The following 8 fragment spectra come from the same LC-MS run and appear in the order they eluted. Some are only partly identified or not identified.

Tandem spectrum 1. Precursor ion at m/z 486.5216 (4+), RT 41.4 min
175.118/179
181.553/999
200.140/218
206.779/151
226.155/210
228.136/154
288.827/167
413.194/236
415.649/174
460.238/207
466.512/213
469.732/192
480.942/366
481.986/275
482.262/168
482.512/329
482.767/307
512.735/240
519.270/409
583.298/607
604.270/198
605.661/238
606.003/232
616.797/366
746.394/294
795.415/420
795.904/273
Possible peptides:
1. KPKPIDVQVITHHM[+15.9949]QR (confidence 85%)
2. KPKPIDVQVITH[+15.9949]HMQR (confidence 5%)
3. KPKPIDVQVITHH[+15.9949]MQR (confidence 5%)
Localization is not certain.
Precursor error: +0.1 ppm | Source protein: Actin-related protein 3 (Actr3, Q99JY9) | Taxon: Mus musculus
Peak annotations (top candidate): y9^2 (583.298); y13^2 (795.415); y8^2 (519.270); prec-NH3^4 M+1 (482.512); prec-NH3^4 M+2 (482.767); y15^3 (605.661); y6^2 (413.194); b2 (226.155); y7^2 (469.732); y1 (175.118); prec-NH3^4 (482.262)

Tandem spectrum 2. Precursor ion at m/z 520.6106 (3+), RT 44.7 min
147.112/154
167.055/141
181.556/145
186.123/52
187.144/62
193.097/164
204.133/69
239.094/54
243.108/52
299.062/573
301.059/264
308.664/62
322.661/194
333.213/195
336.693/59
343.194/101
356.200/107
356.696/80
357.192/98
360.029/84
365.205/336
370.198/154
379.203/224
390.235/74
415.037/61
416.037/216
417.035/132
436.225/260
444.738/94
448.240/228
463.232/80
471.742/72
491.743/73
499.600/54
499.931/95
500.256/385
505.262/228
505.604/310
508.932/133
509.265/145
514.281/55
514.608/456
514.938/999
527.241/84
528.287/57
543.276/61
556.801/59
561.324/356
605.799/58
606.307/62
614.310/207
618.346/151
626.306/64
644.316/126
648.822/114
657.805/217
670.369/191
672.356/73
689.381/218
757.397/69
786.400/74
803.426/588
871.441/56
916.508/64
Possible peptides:
1. GYK[+57.0215]HTLNQIDSVK (confidence 35%)
2. GYKH[+57.0215]TLNQIDSVK (confidence 35%)
Localization is not certain.
Peak annotations (top candidate): prec-NH3^3 (514.938); y7 (803.426); prec-H2O^3 (514.608); b8^2 (500.256); y5 (561.324); b7^2 (436.225); y4 (448.240); b6^2 (379.203); y6 (689.381); b10^2 (614.310); y3 (333.213); b5^2 (322.661); y11^2 (670.369); a2 (193.097); b6-H2O^2 (370.198); y1 (147.112); b5 (644.316); b11-H2O^2 (648.822); y7-NH3 (786.400); b8-NH3^2 (491.743); y6-NH3 (672.356); b6 (757.397); y8 (916.508); b5-H2O (626.306); b9^2 (556.801); b10-NH3^2 (605.799); b7 (871.441); internal NQ (243.108)

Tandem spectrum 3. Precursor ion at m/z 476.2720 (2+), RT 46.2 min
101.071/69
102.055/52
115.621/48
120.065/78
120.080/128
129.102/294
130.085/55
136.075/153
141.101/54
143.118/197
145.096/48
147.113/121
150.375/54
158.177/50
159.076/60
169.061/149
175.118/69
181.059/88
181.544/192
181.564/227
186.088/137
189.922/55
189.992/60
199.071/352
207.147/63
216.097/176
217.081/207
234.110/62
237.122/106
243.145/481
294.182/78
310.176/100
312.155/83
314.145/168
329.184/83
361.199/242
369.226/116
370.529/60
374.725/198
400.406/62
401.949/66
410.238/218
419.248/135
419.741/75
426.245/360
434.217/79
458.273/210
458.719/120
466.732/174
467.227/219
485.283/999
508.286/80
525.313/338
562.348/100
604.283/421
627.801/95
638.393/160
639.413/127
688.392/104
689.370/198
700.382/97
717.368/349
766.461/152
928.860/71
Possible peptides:
1. GQQIVGPPR (confidence 99%)
Precursor error: -0.3 ppm | Source protein: NSFL1 cofactor p47 (Nsfl1c, Q9CZ44) | Taxon: Mus musculus
Peak annotations: y4 (426.245); y5 (525.313); b3 (314.145); y6 (638.393); y7 (766.461); b2-NH3 (169.061); b2 (186.088); y3 (369.226); b5-H2O (508.286); Imm-Q (101.071); y1 (175.118)

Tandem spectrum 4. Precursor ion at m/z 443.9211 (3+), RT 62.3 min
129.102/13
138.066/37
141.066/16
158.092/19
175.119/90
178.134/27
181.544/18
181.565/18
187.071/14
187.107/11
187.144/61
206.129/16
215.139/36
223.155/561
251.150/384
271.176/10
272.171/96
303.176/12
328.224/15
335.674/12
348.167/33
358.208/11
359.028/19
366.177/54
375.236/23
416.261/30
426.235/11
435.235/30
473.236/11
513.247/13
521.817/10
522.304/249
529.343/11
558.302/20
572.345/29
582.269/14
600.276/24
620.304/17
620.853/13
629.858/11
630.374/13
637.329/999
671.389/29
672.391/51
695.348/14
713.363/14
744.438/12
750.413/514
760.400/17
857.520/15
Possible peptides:
1. ADTGKLNTLLQR (confidence 90%)
Precursor error: +0.2 ppm | Source protein: Heterogeneous nuclear ribonucleoprotein U (Hnrnpu, Q8VEK3) | Taxon: Mus musculus
Peak annotations: y1 (175.119); y3 (416.261); y10^2 (572.345); y1-NH3 (158.092); y7 (857.520); b2 (187.071); y11-H2O^2 (620.853); y6 (744.438); y2 (303.176); y4 (529.343); b5 (473.236); y11^2 (629.858); y9^2 (521.817)

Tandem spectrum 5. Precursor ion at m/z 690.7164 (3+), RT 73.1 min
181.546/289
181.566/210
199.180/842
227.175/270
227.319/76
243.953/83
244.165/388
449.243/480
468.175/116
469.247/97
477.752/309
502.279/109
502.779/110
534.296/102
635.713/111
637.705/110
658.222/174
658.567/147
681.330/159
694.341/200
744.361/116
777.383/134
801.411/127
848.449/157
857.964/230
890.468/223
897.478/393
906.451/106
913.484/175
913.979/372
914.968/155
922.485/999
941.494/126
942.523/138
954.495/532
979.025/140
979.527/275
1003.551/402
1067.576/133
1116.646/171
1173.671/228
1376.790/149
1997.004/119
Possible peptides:
1. LIESNHPIVLGPNNTNLPK (confidence 90%)
Precursor error: +0.2 ppm | Source protein: Importin-5 (Ipo5, Q8BKC5) | Taxon: Mus musculus
Peak annotations: y17^2 (922.485); a2 (199.180); y9 (954.495); y8^2 (449.243); b9 (1003.551); y8 (897.478); y2 (244.165); b17^2 (913.979); y9^2 (477.752); y18^2 M+1 (979.527); b2 (227.175); y16^2 (857.964); b11 (1173.671); b6 (694.341); y17-H2O^2 (913.484); b10 (1116.646); b16-H2O^2 (848.449); y13 (1376.790); y18^2 (979.025); y10 (1067.576); b9^2 M+1 (502.779); b9^2 (502.279); y10^2 (534.296); y9-NH3^2 (469.247)

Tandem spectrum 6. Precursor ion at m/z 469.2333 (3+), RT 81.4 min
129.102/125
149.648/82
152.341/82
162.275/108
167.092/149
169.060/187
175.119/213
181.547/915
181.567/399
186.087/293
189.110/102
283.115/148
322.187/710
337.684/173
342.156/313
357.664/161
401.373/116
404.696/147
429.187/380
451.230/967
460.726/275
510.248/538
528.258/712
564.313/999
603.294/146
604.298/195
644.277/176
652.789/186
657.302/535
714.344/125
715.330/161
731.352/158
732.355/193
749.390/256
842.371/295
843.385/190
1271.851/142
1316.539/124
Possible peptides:
1. [+57.0215]-HFSVEGQLEFR (confidence 55%)
2. H[+57.0215]FSVEGQLEFR (confidence 20%)
Localization is not certain.
Peak annotations (top candidate): y4 (564.313); y3 (451.230); b4 (528.258); y2 (322.187); b4-H2O (510.248); b5 (657.302); b3 (429.187); b2 (342.156); b7 (842.371); internal GQ (186.087); y6 (749.390); y1 (175.119); y5-H2O^2 (337.684); b6^2 (357.664); a1 (167.092)

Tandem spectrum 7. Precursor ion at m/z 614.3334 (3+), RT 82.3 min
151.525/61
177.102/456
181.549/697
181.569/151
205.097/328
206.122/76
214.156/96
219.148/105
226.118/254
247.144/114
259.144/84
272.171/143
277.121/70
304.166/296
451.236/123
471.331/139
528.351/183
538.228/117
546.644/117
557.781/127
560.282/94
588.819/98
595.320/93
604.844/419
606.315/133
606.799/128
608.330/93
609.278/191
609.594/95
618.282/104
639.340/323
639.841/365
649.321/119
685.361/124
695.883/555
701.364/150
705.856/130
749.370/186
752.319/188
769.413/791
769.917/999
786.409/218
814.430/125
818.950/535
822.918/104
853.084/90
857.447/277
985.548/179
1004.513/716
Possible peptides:
1. GFVFITFKEEDPVK[+57.0215]K (confidence 25%)
2. GFVFITFK[+57.0215]EEDPVKK (confidence 20%)
3. GFVFITFKEE[+57.0215]DPVKK (confidence 10%)
4. GFVFITFKE[+57.0215]EDPVKK (confidence 10%)
Localization is not certain.
Peak annotations (top candidate): y12^2 M+1 (769.917); y12^2 (769.413); y11^2 (695.883); y13^2 (818.950); a2 (177.102); y10^2 M+1 (639.841); b2 (205.097); y10^2 (639.340); b3 (304.166); y4 (528.351); b12^2 (705.856); b4 (451.236); y9^2 (588.819); prec-H2O^3 (608.330)

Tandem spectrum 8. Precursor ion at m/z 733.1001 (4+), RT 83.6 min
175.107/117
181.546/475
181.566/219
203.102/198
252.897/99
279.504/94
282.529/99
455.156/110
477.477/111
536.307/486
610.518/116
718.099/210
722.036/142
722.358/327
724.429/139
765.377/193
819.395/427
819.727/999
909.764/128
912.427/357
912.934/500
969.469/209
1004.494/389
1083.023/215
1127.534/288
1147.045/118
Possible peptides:
1. TTDGVYEGVAIGGDRYP[+15.9949]GSTFMDHVLR (confidence 20%)
2. TTDGVYEGVAIGGDRYPGSTFM[+15.9949]DHVLR (confidence 15%)
Localization is not certain.
Peak annotations (top candidate): y22^3 M+1 (819.727); b18^2 (912.934); y22^3 (819.395); y18^2 (1004.494); y16^2 (912.427); b2 (203.102); y20^3 (722.036); y25^3 (909.764); y21^2 (1147.045); a2 (175.107)

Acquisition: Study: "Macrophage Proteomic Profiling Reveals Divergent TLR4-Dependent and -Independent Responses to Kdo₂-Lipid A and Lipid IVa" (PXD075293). Origin (species): Mus musculus. Immortalized mouse bone-marrow-derived macrophages were stimulated with hexa-acylated Kdo2-lipid A or tetra-acylated lipid IVa extracellularly, by transfection, or by Pam3CSK4 priming followed by transfection (non-canonical inflammasome stimulation), and profiled by label-free proteomics. These runs are a pilot comparing acyloxyacyl hydrolase (AOAH) knockout and wild-type macrophages under double stimulation with Kdo2-lipid A. Proteins were cut into peptides with trypsin. Acquisition details: instrument LTQ Orbitrap Elite, fragmentation HCD.